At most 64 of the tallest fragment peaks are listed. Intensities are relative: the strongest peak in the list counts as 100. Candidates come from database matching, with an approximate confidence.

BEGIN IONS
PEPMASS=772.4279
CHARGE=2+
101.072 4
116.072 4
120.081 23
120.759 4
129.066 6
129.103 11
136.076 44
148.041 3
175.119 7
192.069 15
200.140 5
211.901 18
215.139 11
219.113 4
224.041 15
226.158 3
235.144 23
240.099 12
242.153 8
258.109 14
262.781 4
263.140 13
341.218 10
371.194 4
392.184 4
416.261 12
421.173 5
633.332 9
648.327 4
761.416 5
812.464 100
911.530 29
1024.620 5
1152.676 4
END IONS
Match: VYEQLVPALDQLR - 0.99
Elemental formula: C70H114N18O21 | Calculated monoisotopic mass: 1542.8406 Da | Intensity explained: 69% | Bonds covered: 7 of 12 | Source protein: Fumarate hydratase class II (fumC, P07343) | Species: Bacillus subtilis | Termini: one end was not made by the enzyme | Residues the ladder does not order: V1-Y2, P7-D10, Q11-L12
Peak annotations: 175.119 (y1+) | 416.261 (y3+) | 812.464 (y7+) | 911.530 (y8+) | 1024.620 (y9+) | 1152.676 (y10+) | 263.140 (b2+) | 392.184 (b3+) | 633.332 (b5+) | 235.144 (a2+) | 240.099 (int. EQ-H2O) | 242.153 (int. QL) | 258.109 (int. EQ) | 341.218 (int. QLV) | 371.194 (int. EQL) | 421.173 (int. YEQ) | 101.072 (immonium Q) | 136.076 (immonium Y)

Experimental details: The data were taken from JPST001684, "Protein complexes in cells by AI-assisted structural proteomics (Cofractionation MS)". Material from Bacillus subtilis subsp. subtilis str. 168 was analysed. Sample conditions: strain: 168. The proteins underwent trypsin digestion. Instrument | Q Exactive.